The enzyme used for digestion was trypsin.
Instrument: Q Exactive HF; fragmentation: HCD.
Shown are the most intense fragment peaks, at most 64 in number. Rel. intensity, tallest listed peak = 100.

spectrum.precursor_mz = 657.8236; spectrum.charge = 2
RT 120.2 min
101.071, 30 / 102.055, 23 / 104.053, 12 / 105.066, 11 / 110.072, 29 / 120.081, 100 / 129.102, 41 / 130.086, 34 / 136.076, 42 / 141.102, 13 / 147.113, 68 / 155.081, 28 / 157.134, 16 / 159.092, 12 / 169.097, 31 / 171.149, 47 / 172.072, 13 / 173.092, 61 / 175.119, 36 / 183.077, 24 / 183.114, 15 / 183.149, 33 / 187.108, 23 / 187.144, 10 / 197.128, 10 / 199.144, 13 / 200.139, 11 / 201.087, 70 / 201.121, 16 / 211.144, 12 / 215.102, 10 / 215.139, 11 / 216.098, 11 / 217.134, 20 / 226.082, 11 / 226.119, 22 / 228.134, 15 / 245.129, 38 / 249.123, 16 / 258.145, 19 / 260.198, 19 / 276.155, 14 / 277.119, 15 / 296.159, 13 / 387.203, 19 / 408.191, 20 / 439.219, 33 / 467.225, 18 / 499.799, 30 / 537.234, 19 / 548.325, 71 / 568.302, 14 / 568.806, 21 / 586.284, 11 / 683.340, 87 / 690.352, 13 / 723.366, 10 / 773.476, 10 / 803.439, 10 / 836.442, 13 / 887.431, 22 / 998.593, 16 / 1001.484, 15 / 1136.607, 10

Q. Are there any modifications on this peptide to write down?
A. The answer is no.

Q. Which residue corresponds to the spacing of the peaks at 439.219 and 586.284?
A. The observed gap, 147.065, agrees with the residue mass of phenylalanine (F), 147.068.

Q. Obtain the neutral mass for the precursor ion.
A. The value is 1313.633 Da, the product of (m/z − 1.00728) and 2.

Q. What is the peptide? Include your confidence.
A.
1) EALNGFPFYEK | confident

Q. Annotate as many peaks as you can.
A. 147.113 y1 | 276.155 y2 | 439.219 y3 | 586.284 y4 | 683.340 y5 | 887.431 y7 | 201.087 b2 | 129.102 y1-H2O | 130.086 y1-NH3 | 258.145 y2-H2O | 183.077 b2-H2O | 296.159 b3-H2O | 467.225 b5-H2O | 102.055 a1 | 173.092 a2 | 172.072 internal NG | 200.139 internal LN-CO | 217.134 internal FP-CO | 228.134 internal LN | 245.129 internal FP | 408.191 internal PFY | 537.234 internal PFYE | 120.081 immonium F | 136.076 immonium Y